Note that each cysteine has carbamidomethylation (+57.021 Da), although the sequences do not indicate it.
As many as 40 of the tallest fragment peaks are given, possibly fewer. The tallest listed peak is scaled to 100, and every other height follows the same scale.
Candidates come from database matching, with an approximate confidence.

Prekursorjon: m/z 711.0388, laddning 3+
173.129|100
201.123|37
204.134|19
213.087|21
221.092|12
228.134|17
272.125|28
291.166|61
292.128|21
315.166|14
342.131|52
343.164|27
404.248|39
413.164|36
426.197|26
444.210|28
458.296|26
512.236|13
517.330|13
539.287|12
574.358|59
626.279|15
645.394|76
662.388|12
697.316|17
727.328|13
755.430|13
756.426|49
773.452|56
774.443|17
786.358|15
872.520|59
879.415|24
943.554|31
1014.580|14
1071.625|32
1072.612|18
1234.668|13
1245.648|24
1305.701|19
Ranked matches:
1) SINPDEAVAYGAAVQAGILSGK (99%)
PTMs: none
Molecular formula: C93H151N25O32
Precursor mass error: -0.5 ppm
Explained intensity: 78%
Bonds covered: 16 of 21
Ions assigned:
173.13  a2+
201.12  b2+
204.13  y2+
213.09  internal PD
221.09  internal YG
228.13  internal IN
291.17  y3+
292.13  internal AYG
315.17  b3+
342.13  internal PDE
404.25  y4+
413.16  internal PDEA
512.24  internal PDEAV
517.33  y5+
574.36  y6+
645.39  y7+
727.33  b7+
755.43  y8-H2O+
756.43  y8-NH3+
773.45  y8+
872.52  y9+
879.42  b9-H2O+
943.55  y10+
1014.58  y11+
1071.63  y12+
1234.67  y13+
1305.70  y14+

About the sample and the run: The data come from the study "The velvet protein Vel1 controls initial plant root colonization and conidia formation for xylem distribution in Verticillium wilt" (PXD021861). Sample source (organism): Verticillium dahliae JR2. The protein sample was treated with trypsin for digestion. The instrument was Q Exactive HF. Peaks come from MaxQuant's processed lists, in which most multiply charged fragments are given as 1+.